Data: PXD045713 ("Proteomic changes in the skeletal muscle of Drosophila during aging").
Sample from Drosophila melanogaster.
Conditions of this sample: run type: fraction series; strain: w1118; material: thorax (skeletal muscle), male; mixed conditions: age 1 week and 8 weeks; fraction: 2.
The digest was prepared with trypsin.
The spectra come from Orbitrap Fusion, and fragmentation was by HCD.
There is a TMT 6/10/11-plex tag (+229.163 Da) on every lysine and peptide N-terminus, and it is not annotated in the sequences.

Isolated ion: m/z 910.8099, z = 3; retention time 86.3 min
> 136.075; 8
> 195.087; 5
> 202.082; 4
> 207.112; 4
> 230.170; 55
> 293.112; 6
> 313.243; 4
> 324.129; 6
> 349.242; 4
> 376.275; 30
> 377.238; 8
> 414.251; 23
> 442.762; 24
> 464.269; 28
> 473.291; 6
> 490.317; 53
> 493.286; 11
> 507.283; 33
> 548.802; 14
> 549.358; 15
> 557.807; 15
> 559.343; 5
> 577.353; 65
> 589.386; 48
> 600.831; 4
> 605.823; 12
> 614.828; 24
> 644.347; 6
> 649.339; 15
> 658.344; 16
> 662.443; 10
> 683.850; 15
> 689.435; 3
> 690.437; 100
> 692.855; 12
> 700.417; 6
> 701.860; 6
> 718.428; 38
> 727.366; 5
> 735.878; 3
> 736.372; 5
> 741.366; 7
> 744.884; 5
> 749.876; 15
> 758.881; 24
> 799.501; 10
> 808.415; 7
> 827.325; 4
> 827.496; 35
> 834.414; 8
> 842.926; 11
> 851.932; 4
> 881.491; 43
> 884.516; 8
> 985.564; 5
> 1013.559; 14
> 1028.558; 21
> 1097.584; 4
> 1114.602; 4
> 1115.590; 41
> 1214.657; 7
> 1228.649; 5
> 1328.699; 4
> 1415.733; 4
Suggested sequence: FSIIHGETNSSNVSFYEVNK, confident, 99%
Formula: C117[13C]8H190N28[15N]2O38
Theoretical neutral mass: 2729.4066 Da
Share of listed intensity explained: 92%
Bond coverage: 19 of 19
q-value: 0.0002
Species: Drosophila melanogaster
Precursor neutral mass: 2729.408 Da
Annotation: imm(Y) 136.075; int HG 195.087; int NS 202.082; cleaved tag 230.170; int YE 293.112; int HGE 324.129; a1 349.242; y1 376.275; b1 377.238; b5^2 414.251; b6^2 442.762; b2 464.269; y2-17 473.291; y2 490.317; b7^2 507.283; b8-18^2 548.802; a3 549.358; b8^2 557.807; b3-18 559.343; b3 577.353; y3 589.386; b9-18^2 605.823; b9^2 614.828; b10-18^2 649.339; b10^2 658.344; a4 662.443; b4 690.437; b11-18^2 692.855; y4-18 700.417; b11^2 701.860; y4 718.428; b12-18^2 749.876; b12^2 758.881; a5 799.501; b13^2 808.415; b5 827.496; b14-18^2 842.926; b14^2 851.932; y5 881.491; b6 884.516; a7 985.564; b7 1013.559; y6 1028.558; y7-18 1097.584; b8 1114.602; y7 1115.590; y8 1214.657; b9 1228.649; y9 1328.699; y10 1415.733